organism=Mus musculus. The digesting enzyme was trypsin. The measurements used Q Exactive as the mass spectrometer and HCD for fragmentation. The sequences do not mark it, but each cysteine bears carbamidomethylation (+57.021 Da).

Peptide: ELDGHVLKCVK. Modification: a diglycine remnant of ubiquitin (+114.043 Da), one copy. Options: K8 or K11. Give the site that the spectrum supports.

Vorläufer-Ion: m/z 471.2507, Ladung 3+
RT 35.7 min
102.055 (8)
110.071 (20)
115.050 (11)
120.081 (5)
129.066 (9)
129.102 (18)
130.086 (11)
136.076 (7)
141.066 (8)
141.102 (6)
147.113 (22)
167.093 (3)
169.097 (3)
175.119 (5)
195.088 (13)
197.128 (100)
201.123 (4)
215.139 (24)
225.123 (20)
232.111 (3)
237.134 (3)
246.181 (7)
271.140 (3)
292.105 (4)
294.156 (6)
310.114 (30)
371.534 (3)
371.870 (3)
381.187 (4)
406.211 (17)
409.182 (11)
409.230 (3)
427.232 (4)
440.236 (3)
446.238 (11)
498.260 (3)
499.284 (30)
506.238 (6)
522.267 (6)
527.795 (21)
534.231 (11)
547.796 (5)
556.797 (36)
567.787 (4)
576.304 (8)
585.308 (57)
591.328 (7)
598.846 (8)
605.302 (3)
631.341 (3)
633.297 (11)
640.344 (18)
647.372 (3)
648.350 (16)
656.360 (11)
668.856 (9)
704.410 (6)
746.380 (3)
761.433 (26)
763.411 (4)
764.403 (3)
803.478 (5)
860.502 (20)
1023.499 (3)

The modified site is K8, giving ELDGHVLK[+114.0429]CVK. The ion evidence from y_1 at 147.113, y_2 at 246.181 and y_3 at 406.211 matches a modified K8 and not a modification on K11.

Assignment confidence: confident, 99%
Matched peaks:
102.055 a_1
110.071 imm H
129.102 y_1-H2O
130.086 y_1-NH3
147.113 y_1
167.093 int GH-CO
195.088 int GH
215.139 a_2
225.123 b_2-H2O
237.134 int HV
246.181 y_2
294.156 int GHV
310.114 int DGH
406.211 y_3
409.182 int DGHV
499.284 y_7²⁺
527.795 y_8²⁺
534.231 b_5-H2O
576.304 y_9-H2O²⁺
585.308 y_9²⁺
633.297 b_6-H2O
648.350 y_4
746.380 b_7-H2O
761.433 y_5
860.502 y_6